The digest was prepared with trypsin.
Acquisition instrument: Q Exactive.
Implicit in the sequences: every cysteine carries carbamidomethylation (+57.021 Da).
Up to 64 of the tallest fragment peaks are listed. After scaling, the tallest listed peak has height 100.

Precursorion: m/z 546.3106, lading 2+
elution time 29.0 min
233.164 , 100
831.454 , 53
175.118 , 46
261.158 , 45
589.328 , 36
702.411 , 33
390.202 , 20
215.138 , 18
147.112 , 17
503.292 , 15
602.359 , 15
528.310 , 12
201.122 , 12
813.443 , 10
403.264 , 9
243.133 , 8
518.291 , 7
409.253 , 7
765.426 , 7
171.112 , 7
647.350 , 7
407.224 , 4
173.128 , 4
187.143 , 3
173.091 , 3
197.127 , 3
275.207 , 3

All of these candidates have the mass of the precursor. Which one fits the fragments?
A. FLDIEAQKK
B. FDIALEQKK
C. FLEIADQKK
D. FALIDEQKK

Answer C: FLEIADQKK.

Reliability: very high
Fragment ions: y1+ 147.112, internal-LE-CO 215.138, a2+ 233.164, internal-LE 243.133, b2+ 261.158, y2+ 275.207, b3+ 390.202, y3+ 403.264, y7-H2O++ 407.224, y4+ 518.291, y5+ 589.328, y6+ 702.411, y7-H2O+ 813.443, y7+ 831.454